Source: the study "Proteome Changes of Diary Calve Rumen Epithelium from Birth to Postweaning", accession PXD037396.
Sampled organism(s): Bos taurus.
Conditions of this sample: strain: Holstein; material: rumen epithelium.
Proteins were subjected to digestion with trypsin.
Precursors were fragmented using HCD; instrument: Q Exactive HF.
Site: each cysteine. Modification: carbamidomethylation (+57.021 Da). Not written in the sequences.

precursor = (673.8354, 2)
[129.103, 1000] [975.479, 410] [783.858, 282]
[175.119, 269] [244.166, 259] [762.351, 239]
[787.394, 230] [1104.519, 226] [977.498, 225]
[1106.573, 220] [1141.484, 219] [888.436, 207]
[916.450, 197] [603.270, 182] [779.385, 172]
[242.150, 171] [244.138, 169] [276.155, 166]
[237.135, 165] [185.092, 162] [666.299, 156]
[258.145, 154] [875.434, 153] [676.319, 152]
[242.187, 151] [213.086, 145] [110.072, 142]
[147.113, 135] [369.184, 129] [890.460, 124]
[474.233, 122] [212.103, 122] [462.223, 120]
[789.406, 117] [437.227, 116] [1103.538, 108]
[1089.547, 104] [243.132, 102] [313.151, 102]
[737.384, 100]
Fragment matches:
175.119  y1
762.351  y6
875.434  y7
1103.538  y9
Proposed peptides: {"DKDLIN(deam)TANWR": "55%", "DKDLINTAN(deam)WR": "10%"}
Neutral mass: 1345.656 Da